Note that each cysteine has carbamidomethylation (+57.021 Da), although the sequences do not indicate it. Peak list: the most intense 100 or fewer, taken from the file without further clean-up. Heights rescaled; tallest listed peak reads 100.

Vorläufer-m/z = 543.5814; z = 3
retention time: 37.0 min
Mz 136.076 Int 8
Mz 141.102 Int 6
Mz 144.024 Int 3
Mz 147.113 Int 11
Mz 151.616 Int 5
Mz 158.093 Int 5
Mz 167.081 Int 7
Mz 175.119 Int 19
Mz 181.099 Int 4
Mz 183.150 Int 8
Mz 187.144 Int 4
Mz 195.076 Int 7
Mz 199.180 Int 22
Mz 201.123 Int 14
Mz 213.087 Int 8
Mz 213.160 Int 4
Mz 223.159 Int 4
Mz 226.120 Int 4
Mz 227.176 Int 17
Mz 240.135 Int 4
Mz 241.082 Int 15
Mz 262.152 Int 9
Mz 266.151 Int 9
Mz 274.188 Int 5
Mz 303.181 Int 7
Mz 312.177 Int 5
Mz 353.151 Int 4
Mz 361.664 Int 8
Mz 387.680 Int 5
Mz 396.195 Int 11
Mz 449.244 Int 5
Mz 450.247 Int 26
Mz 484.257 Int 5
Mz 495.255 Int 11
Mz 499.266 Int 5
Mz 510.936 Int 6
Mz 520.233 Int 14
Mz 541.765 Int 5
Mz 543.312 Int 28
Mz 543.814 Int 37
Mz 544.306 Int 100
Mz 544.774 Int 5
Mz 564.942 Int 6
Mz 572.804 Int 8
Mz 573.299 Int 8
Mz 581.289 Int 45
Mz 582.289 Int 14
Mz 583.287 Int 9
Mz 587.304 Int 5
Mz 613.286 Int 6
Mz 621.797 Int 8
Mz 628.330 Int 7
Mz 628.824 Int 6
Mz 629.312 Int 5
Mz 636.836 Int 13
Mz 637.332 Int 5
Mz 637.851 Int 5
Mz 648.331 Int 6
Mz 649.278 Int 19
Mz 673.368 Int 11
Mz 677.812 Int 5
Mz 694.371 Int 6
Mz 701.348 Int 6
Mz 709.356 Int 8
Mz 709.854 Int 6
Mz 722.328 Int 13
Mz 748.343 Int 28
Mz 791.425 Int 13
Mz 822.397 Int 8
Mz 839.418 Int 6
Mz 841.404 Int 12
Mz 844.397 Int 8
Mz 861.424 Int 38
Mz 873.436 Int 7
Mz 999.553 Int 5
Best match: EEQNRT[+79.9663]PLMFQR (prob. 0.99)
Elemental formula: C65H106N21O24PS; Monoisotopic mass: 1627.7178 Da; Precursor error: +2.8 ppm; Share of listed intensity explained: 22%; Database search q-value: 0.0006; Protein: Voltage-dependent P/Q-type calcium channel subunit alpha-1A (Cacna1a, P97445); Precursor neutral mass: 1627.722 Da; Order not shown by the fragments: E1-Q3, N4-T6
Identified fragments: 175.119 y_1 | 303.181 y_2 | 450.247 y_3 | 581.289 y_4 | 694.371 y_5 | 791.425 y_6 | 621.797 y_9++ | 158.093 y_1-NH3 | 572.804 y_9-H3PO4++ | 613.286 y_9-NH3++ | 636.836 y_10-H3PO4++ | 241.082 b_2-H2O | 582.289 y_4 13C | 637.332 y_10-H3PO4++ 13C

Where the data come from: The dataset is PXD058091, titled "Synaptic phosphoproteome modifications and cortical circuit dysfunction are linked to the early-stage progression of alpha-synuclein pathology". The sample was taken from Mus musculus. The sample: strain: C57; material: sensorimotor cortex homogenate; treatment: monomeric alpha-synuclein (control); time: 3 months post-injection; extract: phosphopeptide enrichment (PolyMAC). Digestion protease: trypsin. Which instrument and fragmentation? Orbitrap Fusion Lumos and HCD.